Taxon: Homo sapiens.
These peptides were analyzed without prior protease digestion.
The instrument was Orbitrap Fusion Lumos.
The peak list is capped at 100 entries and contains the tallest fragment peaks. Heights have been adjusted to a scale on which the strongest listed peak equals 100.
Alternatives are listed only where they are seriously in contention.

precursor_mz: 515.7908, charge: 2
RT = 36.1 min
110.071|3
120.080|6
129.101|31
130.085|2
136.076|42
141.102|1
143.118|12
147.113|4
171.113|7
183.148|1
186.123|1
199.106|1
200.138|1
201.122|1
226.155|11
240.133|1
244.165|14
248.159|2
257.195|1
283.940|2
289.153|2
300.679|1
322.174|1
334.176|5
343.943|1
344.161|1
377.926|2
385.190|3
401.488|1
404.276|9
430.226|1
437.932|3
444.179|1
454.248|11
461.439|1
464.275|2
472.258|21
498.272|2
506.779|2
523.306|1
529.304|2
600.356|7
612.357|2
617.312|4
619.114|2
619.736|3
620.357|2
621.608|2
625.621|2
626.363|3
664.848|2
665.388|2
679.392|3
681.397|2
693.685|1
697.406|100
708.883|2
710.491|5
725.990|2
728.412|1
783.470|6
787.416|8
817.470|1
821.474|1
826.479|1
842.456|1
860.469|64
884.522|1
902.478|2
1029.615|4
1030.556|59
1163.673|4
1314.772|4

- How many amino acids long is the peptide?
  Residue count: 9.

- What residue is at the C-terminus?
  The residue is lysine (K).

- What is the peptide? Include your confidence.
  1) GLYPKPMPK (prob. 99%)

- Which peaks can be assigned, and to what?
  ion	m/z
y1-H2O	129.101
y1-NH3	130.085
imm(Y)	136.076
a2	143.118
y1	147.113
b2	171.113
y2-H2O	226.155
y2	244.165
y5(2+)	300.679
b3	334.176
y4-H2O	454.248
y4	472.258
y5	600.356
y6	697.406
b7	787.416
y7	860.469

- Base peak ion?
  The ion at m/z 697.406 is y6, corresponding to the last 6 residues (PKPMPK), charge 1+.

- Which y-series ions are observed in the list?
  y1, y2, y4, y5, y6 and y7.

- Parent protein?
  tRNA-uridine aminocarboxypropyltransferase 2 (DTWD2, Q8NBA8), residues 273 to 281.

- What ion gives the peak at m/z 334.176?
  At m/z 334.176: b3, corresponding to the first 3 residues (GLY), charge 1+.